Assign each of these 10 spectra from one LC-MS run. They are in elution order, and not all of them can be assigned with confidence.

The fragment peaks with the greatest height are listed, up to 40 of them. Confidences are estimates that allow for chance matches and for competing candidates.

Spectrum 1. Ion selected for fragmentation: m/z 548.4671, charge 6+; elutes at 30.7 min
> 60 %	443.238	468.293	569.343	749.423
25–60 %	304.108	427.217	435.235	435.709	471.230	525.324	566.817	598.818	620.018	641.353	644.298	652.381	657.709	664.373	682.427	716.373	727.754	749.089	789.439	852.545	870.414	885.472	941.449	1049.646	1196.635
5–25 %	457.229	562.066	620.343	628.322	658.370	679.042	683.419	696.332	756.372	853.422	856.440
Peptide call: VPSLHYGTNAPLLHVRPHVPFVHM[+15.9949]TPPVR picked at isotope +1 [fairly confident]
Fragment assignments: 468.293 = y4+ | 749.423 = y19+++ iso1 | 569.343 = y5+ | 598.818 = y10++ | 652.381 = y6-CH4SO+ | 749.089 = y19+++ | 716.373 = y6+ | 641.353 = y16+++ | 435.235 = PSLH internal | 427.217 = y7++ | 789.439 = y7-CH4SO+ | 566.817 = y10-CH4SO++ | 1196.635 = y10+ | 679.042 = y17+++ | 853.422 = y7+

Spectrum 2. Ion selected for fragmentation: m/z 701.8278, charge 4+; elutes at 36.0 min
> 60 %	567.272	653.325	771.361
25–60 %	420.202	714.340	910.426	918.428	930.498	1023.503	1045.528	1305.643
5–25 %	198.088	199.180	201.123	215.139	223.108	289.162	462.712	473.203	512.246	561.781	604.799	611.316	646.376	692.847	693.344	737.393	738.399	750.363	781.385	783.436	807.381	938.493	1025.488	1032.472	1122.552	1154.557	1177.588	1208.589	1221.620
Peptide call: GSAVNKDDHVVVYDNTGNFGFFMGGR picked at isotope +1 [fairly confident]
Fragment assignments: 771.361 = y7+ | 567.272 = y5+ | 420.202 = y4+ | 714.340 = y6+ | 918.428 = y8+ | 611.316 = b12++ | 750.363 = b14++ | 561.781 = b11++ | 473.203 = NKDD internal | 512.246 = b10++ | 289.162 = y3+ | 462.712 = b9++ | 693.344 = b13++ iso1 | 1032.472 = y9+ | 807.381 = b15++ | 692.847 = b13++ | 198.088 = b3-H2O+ | 1122.552 = b11+ | 1221.620 = b12+

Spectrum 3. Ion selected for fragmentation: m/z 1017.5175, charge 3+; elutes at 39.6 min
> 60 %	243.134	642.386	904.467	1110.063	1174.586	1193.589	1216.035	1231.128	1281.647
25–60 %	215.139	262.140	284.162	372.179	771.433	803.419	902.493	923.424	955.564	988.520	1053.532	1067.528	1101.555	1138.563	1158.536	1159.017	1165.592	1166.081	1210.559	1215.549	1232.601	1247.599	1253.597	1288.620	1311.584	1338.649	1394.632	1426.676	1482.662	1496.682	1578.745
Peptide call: VSTSLTLENEGDSAVGHFHLAIEPALVDK picked at isotope +1 [fairly confident]
Fragment assignments: 642.386 = y6+ | 1174.586 = y22++ | 1281.647 = y24++ | 243.134 = LE internal | 1110.063 = y21++ | 1231.128 = y23++ | 988.520 = y19++ | 215.139 = LT internal | 1166.081 = y22-NH3++ | 902.493 = y17++ | 771.433 = y7+ | 955.564 = y9+ | 1165.592 = y22-H2O++ | 1101.555 = y21-NH3++ | 1288.620 = b25++ | 262.140 = y2+

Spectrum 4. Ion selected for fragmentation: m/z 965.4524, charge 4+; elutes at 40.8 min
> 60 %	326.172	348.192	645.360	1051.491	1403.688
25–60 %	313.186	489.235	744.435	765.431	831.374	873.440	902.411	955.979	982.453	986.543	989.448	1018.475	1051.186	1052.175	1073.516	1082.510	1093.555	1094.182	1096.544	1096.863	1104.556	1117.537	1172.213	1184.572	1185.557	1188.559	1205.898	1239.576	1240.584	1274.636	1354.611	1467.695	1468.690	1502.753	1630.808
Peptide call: ELTYAEVETDEQLRELEHQVQEAQSAAETAHM[+15.9949]R picked at isotope +1 [tentative]
Fragment assignments: 326.172 = b3-H2O+ | 1018.475 = b9-H2O+ | 1082.510 = y19-NH3++ | 1094.182 = y28+++ | 989.448 = y9+ | 1172.213 = y30+++ | 902.411 = y8+ | 831.374 = y7+ | 1188.559 = y11+ | 1205.898 = y31+++ | 489.235 = b4-H2O+

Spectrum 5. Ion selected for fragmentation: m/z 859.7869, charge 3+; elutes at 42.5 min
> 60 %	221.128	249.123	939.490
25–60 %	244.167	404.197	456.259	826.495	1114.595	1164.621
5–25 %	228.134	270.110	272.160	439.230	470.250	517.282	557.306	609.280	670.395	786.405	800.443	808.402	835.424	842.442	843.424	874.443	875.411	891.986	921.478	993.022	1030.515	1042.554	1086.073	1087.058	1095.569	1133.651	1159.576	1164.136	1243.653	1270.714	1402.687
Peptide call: TFVGSVSDYVLHHAHVPVIIC[+57.0215]PK picked at isotope +2 [confident]
Fragment assignments: 221.128 = a2+ | 249.123 = b2+ | 826.495 = y7+ | 1114.595 = y20++ | 244.167 = y2+ | 404.197 = y3+ | 993.022 = y17++ | 1164.136 = y21++ | 891.986 = y15++ | 1042.554 = y18++ | 1270.714 = y11+ | 517.282 = y4+ | 1086.073 = y19++ | 1133.651 = y10+

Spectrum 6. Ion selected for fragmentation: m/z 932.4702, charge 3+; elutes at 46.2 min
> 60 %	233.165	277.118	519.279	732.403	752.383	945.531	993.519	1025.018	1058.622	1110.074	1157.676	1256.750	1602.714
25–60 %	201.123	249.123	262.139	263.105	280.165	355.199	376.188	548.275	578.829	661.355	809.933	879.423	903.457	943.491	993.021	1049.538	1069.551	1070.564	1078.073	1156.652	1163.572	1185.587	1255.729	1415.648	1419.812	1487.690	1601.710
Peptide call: YDPSIGIYGM[+15.9949]DFYVVLGRPGFNVAK picked at isotope +1 [fairly confident]
Fragment assignments: 1157.676 = y11+ | 945.531 = y9+ | 1110.074 = y20++ | 1025.018 = y18++ | 993.519 = y18-CH4SO++ iso1 | 1256.750 = y12+ | 1058.622 = y10+ | 732.403 = y7+ | 943.491 = y17++ | 1419.812 = y13+ | 1078.073 = y20-CH4SO++ | 201.123 = y2-NH3+ | 355.199 = PSIG internal | 993.021 = y18-CH4SO++

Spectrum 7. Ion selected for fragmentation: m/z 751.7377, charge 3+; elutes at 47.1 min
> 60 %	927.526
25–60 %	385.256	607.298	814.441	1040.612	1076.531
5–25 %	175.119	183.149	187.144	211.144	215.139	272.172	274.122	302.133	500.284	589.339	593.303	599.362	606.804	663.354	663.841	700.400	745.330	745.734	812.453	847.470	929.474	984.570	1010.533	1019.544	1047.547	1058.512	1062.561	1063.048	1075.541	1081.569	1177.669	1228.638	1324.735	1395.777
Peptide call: KSDEAVN[+0.9840]LAFHILNTVDIPR [fairly confident]
Precursor error: +5.0 ppm
Fragment assignments: 927.526 = y8+ | 385.256 = y3+ | 1040.612 = y9+ | 814.441 = y7+ | 1076.531 = b10+ | 607.298 = b11++ | 1177.669 = y10+ | 272.172 = y2+ | 1063.048 = y19++ | 211.144 = IP internal | 1010.533 = y18-H2O++ | 183.149 = IP-CO internal | 589.339 = y10++ | 700.400 = y6+ | 1324.735 = y11+ | 663.841 = b12++ | 175.119 = y1+ | 1019.544 = y18++ | 500.284 = y4+ | 1395.777 = y12+ | 745.734 = precursor-H2O+++ | 1058.512 = b10-H2O+ | 745.330 = b7+ | 812.453 = y14++

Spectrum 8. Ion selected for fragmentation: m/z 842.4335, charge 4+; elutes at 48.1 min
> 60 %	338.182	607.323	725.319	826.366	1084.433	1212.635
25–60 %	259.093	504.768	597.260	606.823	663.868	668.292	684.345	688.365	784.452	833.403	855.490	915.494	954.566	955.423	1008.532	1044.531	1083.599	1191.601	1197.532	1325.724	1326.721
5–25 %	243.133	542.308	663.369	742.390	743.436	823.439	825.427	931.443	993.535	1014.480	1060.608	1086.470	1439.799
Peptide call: TGFHQLPQVILNGVPIDSEEFENLDEAVVR picked at isotope +1 [leaning]; alternatively TGFHQLPQVILN[+0.9840]GVPIDSEEFENLDEAVVR [doubtful]
Fragment assignments, taking the likeliest candidate: 826.366 = y14++ | 688.365 = y6+ | 1008.532 = b9+ | 504.768 = b9++ | 915.494 = y8+ | 684.345 = b6+ | 1044.531 = y9+ | 1191.601 = y10+ | 931.443 = y16++

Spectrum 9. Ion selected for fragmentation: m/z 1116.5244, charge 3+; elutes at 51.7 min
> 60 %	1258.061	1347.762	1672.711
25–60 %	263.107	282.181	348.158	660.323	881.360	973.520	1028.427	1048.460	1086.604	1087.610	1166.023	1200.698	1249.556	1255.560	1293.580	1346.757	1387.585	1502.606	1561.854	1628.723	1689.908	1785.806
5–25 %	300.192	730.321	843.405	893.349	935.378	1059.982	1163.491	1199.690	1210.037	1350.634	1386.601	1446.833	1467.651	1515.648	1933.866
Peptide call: VSLISM[+15.9949]LAPSPDWFIGIDSHDLC[+57.0215]DNGQWR picked at isotope +2 [fairly confident]
Fragment assignments: 1258.061 = y21++ | 1672.711 = y14+ | 1387.585 = y11+ | 282.181 = b3-H2O+ | 660.323 = y5+ | 1502.606 = y12+ | 1166.023 = y19++ | 1293.580 = y22++ | 1785.806 = y15+ | 1249.556 = y21-NH3++ | 348.158 = ISM[+15.9949] internal | 1048.460 = y8+ | 1163.491 = y9+ | 1059.982 = y17++ | 730.321 = PSPDWF internal | 935.378 = y7+ | 300.192 = b3+

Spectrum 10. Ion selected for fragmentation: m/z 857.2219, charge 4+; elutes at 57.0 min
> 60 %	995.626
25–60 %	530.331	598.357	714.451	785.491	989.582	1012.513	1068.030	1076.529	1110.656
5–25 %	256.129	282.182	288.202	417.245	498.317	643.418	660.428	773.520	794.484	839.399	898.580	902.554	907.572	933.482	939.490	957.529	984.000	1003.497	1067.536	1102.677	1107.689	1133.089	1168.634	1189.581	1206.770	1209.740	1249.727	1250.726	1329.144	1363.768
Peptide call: LKNEIPVITVVSVM[+15.9949]GTTEESAVDPLAAILELR picked at isotope +2 [fairly confident]
Fragment assignments: 995.626 = y9+ | 785.491 = y7+ | 1110.656 = y10+ | 714.451 = y6+ | 598.357 = b5+ | 530.331 = y4+ | 643.418 = y5+ | 498.317 = y9++ | 907.572 = b8+ | 288.202 = y2+ | 898.580 = y8+ | 417.245 = y3+ | 1209.740 = y11+ | 794.484 = b7+ | 282.182 = PLA internal | 1107.689 = b10+

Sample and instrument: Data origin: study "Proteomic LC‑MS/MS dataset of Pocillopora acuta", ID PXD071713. Sample species: Pocillopora acuta. Sample details: material: whole larvae (pool of 10); time: stage 4 settler. The proteins underwent trypsin digestion. Acquisition details: instrument Q Exactive HF, fragmentation HCD.